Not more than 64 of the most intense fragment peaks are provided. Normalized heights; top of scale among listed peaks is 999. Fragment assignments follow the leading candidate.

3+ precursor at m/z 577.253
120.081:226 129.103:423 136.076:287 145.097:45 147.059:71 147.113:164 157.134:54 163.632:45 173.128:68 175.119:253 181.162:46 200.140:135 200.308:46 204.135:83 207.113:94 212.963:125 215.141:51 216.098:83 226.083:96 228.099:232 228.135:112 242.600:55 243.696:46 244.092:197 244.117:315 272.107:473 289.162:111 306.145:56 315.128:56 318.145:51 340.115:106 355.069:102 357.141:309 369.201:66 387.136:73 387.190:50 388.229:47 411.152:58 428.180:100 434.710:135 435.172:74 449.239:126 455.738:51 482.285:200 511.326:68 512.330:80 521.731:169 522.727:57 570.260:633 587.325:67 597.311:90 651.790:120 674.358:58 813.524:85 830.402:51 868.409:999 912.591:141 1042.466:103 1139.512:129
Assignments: Y immonium (136.076), y1 (175.119), internal NE-CO (216.098), internal NE-H2O (226.083), b2 (228.099), internal NE (244.092), internal PC(pam) (272.107), b3-NH3 (340.115), b3 (357.141), y3 (369.201), internal PC(pam)D (387.136), b4-NH3 (411.152), b4 (428.180), y7^2 (434.710), internal YPC(pam) (435.172), y4 (482.285), y8^2 (521.731), y9^2 (570.260), y5 (597.311), y10^2 (651.790), y7 (868.409), y8 (1042.466), y9 (1139.512)
Likeliest peptide: (ac)-ANEAYPC(pam)PC(pam)DIGHR
Probability: 99%
From protein: Carboxymethylenebutenolidase homolog (CMBL, F1N2I5) | Position in protein: 2-15 | Protein's organism: Bos taurus

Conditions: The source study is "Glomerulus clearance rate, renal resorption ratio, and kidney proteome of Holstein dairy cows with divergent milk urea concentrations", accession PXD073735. Organism(s): Bos taurus. Sample conditions: strain: German Holstein; material: kidney cortex and medulla; medium: total mixed ration, 15% crude protein. The digest was prepared with trypsin. Data acquired on Q Exactive HF.